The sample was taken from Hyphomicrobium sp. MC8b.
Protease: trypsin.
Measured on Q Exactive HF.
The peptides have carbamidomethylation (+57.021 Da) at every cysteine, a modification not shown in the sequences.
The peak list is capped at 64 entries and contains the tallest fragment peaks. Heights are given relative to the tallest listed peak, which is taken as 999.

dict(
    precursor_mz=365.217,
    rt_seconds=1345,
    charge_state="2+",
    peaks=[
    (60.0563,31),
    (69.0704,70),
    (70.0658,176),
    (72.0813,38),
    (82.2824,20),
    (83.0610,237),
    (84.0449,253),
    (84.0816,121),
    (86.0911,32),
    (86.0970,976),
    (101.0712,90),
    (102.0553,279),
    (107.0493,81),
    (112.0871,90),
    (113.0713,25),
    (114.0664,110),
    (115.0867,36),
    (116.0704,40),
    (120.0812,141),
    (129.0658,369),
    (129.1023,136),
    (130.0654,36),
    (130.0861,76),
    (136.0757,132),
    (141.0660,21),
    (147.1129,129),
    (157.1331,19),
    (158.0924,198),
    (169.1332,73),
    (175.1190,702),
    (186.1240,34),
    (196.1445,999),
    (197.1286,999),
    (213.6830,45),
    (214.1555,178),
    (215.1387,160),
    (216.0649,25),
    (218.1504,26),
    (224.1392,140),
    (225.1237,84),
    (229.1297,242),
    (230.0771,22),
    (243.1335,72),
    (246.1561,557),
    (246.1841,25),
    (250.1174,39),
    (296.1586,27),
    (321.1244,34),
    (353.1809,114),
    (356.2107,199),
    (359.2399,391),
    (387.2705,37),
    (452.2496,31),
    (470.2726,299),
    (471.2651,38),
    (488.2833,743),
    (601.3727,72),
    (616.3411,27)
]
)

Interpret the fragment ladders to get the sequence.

Neutral precursor mass: 728.419 Da, from m/z 365.217 at charge 2+.

The y ions, taken from the C-terminus, build up from water plus a proton (19.018):
y1 175.1190: +156.1012 = R
y2 246.1561: +71.0371 = A
y3 359.2399: +113.0838 = L/I
y4 488.2833: +129.0434 = E
y5 601.3727: +113.0894 = L/I
Between the last y ion and the whole peptide (MH+): 128.05 = possibly Q, or A + G

That gives <128.05>LELAR; these steps do not settle the rest. I and L are not distinguished.

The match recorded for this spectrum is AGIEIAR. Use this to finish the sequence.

128.05 Da is AG, whose residues add up to 128.059.
Whole peptide: calculated 728.418 Da, measured 728.419.

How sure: 95%
Annotation: 175.12 y1 | 246.16 y2 | 359.24 y3 | 488.28 y4 | 601.37 y5 | 129.07 b2 | 158.09 y1-NH3 | 229.13 y2-NH3 | 470.27 y4-H2O | 224.14 b3-H2O | 353.18 b4-H2O | 101.07 a2 | 214.16 a3 | 356.21 p-H2O^2+ | 215.14 internal-IE-CO | 225.12 internal-IE-H2O | 243.13 internal-IE | 84.04 imm(E-H2O) | 86.10 imm(L/I) | 102.06 imm(E) | 112.09 imm(R-NH3)